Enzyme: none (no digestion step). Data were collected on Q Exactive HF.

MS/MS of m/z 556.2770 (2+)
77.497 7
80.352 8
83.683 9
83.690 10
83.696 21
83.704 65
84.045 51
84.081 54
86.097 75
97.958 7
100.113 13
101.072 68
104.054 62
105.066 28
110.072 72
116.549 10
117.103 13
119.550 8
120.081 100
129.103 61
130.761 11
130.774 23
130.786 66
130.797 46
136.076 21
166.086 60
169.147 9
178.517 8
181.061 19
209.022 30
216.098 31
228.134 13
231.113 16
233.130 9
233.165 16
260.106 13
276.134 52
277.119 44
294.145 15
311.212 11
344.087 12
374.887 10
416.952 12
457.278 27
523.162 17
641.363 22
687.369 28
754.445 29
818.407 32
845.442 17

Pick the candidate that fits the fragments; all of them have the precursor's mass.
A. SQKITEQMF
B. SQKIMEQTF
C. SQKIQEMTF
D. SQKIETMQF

Option D.

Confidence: very strong
Peak identities: 120.081 [imm F]; 86.097 [imm L/I]; 101.072 [imm Q]; 104.054 [imm M]; 166.086 [y1]; 84.081 [imm K-NH3]; 276.134 [y2-H2O]; 84.045 [imm E-H2O]; 277.119 [y2-NH3]; 818.407 [b7]; 216.098 [b2]; 687.369 [b6]; 457.278 [b4]; 294.145 [y2]